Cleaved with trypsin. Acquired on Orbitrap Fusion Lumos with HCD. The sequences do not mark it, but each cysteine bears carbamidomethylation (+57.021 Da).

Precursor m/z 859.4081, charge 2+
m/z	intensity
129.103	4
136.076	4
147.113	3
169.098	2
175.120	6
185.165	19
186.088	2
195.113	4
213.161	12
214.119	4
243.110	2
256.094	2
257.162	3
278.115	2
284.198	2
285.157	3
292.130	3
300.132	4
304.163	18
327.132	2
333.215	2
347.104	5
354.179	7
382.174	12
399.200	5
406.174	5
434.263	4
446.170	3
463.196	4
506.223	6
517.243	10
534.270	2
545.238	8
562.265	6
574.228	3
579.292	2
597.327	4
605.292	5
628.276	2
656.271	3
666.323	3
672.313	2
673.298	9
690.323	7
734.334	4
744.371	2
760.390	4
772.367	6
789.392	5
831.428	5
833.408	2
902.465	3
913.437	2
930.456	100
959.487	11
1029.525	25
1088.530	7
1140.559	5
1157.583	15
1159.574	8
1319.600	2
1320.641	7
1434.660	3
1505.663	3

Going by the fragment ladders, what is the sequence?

Precursor record: m/z 859.4081 | charge 2+ | neutral mass 1716.802 Da.

y-ion series, C-terminus onward, starting at 19.018 (water plus a proton):
y1 147.113: +128.095 = K
y3 333.215: +186.102 = possibly S + V (order not shown)
y4 434.263: +101.048 = T
y5 597.327: +163.064 = Y
y6 760.390: +163.063 = Y
y7 831.428: +71.038 = A
y8 902.465: +71.037 = A
y9 959.487: +57.022 = G
y10 1088.530: +129.043 = E
y11 1159.574: +71.044 = A
y12 1319.600: +160.026 = C(+57.02)
y? 1505.663: +186.063 = possibly W, or A + D, or E + G (order not shown)
MH+ - last y ion: 212.15 = possibly L/I + V (order not shown)

Reading the b ions from the N-terminus, with a proton (1.007) as the start:
b2 213.161: +212.154 = possibly L/I + V (order not shown)
b3 284.198: +71.037 = A

Joining the ladders at b 284.198 and y 1319.600: 115.02 = D

What the steps support is [212.154 Da]ADCAEGAAYYT[186.102 Da]K; they leave the rest open.

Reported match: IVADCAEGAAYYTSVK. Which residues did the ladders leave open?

Gap 212.154 -> IV (212.152)
Gap 186.102 -> SV (186.100)
Total: 1716.803 Da calculated, 1716.802 Da from the precursor.

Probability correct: 99%
Annotation:
129.103  y1-H2O
136.076  Imm-Y
147.113  y1
185.165  a2
213.161  b2
284.198  b3
333.215  y3
347.104  int. ADC
434.263  y4
446.170  int. VADC
597.327  y5
760.390  y6
831.428  y7
902.465  y8
959.487  y9
1088.530  y10
1159.574  y11
1319.600  y12
1505.663  y14
Another precursor seems to contribute: VGGANYQVPVEVSDER, 2+, precursor 859.92. Ions: y1 175.120, b3 214.119, b4 285.157, y2 304.163, b5 399.200, y4 506.223, b6 562.265, y5 605.292, b7 690.323, y6 734.334, b8 789.392, y7 833.408, y8 930.456, y9 1029.525, y10 1157.583, y11 1320.641